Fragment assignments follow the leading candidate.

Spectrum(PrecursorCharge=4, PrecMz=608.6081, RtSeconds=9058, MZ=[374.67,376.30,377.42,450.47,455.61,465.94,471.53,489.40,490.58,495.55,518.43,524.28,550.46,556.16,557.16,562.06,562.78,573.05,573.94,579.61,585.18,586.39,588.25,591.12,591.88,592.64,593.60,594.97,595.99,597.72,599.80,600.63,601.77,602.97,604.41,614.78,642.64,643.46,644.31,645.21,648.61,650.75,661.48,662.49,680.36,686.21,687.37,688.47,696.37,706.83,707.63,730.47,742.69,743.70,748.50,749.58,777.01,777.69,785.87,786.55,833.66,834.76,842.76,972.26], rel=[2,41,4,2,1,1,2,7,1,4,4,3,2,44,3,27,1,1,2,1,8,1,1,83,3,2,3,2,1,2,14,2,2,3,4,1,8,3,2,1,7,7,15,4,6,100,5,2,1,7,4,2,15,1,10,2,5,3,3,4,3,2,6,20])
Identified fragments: 376.30 (y1), 377.42 (y1 13C), 489.40 (y2), 490.58 (y2 13C), 604.41 (y3), 661.48 (y4), 662.49 (y4 13C), 742.69 (b12 2+), 748.50 (y5), 749.58 (y5 13C), 786.55 (b5), 842.76 (b14 2+), 972.26 (b17 2+)
Putative peptide: [TMT6plex]-RAVETLSIEALASLSGDLK[TMT6plex] (0.99)
Modified residues: a TMT 6/10/11-plex tag on the N-terminus and a TMT 6/10/11-plex tag on K19
Elemental formula: C101[13C]8H189N25[15N]2O34
Monoisotopic mass: 2430.4099 Da
Precursor error: -2.7 ppm
Bond coverage: 7 of 18
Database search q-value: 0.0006
Source protein: creatine kinase (CKB, A0A671XBF3)

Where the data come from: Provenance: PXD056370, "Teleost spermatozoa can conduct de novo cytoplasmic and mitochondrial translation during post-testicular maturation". Sample species: Sparus aurata. Proteolytic enzyme: trypsin. Frag. method: CID. MS2 resolution: low (0.5 m/z tolerance).